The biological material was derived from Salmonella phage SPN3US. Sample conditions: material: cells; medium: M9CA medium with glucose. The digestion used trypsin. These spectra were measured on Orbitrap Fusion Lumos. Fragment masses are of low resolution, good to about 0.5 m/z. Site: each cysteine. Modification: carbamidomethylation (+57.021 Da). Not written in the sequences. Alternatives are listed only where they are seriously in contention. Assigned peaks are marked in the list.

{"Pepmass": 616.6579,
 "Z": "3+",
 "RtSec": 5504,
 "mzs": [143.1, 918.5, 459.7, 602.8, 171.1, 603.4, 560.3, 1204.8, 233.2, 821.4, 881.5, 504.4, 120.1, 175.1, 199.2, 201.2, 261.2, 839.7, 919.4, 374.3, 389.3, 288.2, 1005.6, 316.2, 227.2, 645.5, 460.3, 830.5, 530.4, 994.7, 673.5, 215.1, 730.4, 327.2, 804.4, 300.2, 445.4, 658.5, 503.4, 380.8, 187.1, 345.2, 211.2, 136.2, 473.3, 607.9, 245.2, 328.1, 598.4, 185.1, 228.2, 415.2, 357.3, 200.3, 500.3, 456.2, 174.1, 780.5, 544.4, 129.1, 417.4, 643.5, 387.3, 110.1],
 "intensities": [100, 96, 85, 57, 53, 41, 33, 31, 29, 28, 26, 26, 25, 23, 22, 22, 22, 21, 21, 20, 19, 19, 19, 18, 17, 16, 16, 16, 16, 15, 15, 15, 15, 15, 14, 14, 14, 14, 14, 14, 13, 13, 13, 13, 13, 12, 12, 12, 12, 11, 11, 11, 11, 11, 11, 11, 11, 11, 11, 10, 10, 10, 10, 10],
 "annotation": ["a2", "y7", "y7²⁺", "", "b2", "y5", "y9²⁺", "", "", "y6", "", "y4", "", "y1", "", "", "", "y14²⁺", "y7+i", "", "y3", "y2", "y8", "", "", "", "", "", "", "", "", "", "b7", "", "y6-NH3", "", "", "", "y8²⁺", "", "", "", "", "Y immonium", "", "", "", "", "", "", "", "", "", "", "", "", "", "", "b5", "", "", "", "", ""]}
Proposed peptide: VAPYLGELSPW[Dioxidation]VDTLR
P(correct): 0.90
Alternatives: none in contention
PTMs: dioxidation on W11
Molecular formula: C85H130N20O26
Calculated monoisotopic mass: 1846.9465 Da
Share of listed intensity explained: 48%
Bonds covered: 11 of 15
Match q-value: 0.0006
Observed mass: 1846.952 Da
Order not fixed by the main ion series: V1-A2, P3-L5, G6-E7